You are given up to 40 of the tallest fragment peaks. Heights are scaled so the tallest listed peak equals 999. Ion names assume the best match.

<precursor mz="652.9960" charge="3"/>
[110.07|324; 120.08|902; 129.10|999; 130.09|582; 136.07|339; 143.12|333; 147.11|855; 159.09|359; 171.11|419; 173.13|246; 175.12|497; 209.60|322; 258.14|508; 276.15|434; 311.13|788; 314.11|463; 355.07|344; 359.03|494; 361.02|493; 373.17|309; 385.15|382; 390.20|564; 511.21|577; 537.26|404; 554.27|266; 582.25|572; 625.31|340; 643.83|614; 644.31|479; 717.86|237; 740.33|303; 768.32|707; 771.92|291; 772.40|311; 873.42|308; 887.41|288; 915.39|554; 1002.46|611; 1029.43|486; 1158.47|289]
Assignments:
- y1, 175.12
- y5, 625.31
- y7, 873.42
- y8, 1002.46
- y11++, 643.83
- b3-NH3, 314.11
- b4-NH3, 385.15
- b6-H2O, 554.27
- imm H, 110.07
- imm F, 120.08
Interpretation: QAMAVAVANVETFHNAQR
Certainty: highly likely, 90%
Other possibilities: none
Elemental formula: C83H133N27O26S
Monoisotopic mass: 1955.9636 Da
Precursor mass error: +1.3 ppm
Intensity explained: 25%
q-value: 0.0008
Measured neutral mass: 1955.966 Da
Residues the ladder does not order: Q1-V7, A8-V10, T12-F13, H14-Q17

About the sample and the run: Protease for the digest: trypsin. The measurements were made on Q Exactive HF-X.